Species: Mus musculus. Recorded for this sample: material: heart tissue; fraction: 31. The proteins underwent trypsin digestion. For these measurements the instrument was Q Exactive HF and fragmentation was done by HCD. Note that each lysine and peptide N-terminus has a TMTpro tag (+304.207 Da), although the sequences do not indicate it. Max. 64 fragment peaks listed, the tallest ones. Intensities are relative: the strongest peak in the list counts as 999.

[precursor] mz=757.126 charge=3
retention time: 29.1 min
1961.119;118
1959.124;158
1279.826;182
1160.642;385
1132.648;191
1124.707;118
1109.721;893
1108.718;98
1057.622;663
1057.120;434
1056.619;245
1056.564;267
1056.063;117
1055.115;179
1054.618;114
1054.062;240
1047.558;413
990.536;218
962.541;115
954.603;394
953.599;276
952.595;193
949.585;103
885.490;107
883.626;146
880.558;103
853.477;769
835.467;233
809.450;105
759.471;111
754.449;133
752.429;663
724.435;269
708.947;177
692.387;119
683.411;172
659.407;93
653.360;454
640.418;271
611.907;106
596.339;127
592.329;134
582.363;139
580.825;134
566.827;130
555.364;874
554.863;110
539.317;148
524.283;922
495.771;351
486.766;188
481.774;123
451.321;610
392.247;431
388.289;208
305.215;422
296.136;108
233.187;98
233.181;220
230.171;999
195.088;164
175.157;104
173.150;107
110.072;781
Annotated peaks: {"451.321": "y1+ +K", "883.626": "y2+ +K", "1109.721": "y4+ +PE", "555.364": "y4++", "611.907": "y5++ +L", "1279.826": "y6+ +G", "640.418": "y6++", "708.947": "y7++ +H", "759.471": "y8++ +T", "392.247": "b1+ +S", "539.317": "b2+ +F", "596.339": "b3+ +G", "653.360": "b4+ +G", "752.429": "b5+ +V", "853.477": "b6+ +T", "990.536": "b7+ +H", "495.771": "b7++", "1047.558": "b8+ +G", "524.283": "b8++", "1160.642": "b9+ +L", "580.825": "b9++", "835.467": "b6-H2O+", "486.766": "b7-H2O++", "724.435": "a5+", "962.541": "a7+", "1132.648": "a9+", "195.088": "internal-HG", "296.136": "internal-THG", "659.407": "internal-PEK", "110.072": "imm H", "305.215": "whole tag"}
Interpretation: SFGGVTHGLPEKK
Certainty: 99%
Calculated mass: 2268.3412 Da
Matched intensity: 62%
Backbone bonds with an ion: 11 of 12
From protein: Very long-chain specific acyl-CoA dehydrogenase, mitochondrial (Acadvl, P50544)
Position in protein: 288-300
Precursor neutral mass: 2268.356 Da
Residues the ladder does not order: P10-E11
Probably co-isolated: SAETEKEMATMK/3 at m/z 756.76, with y2+ 582.363, b3+ 592.329, y3+ 683.411, y4+ 754.449, y5+ 885.490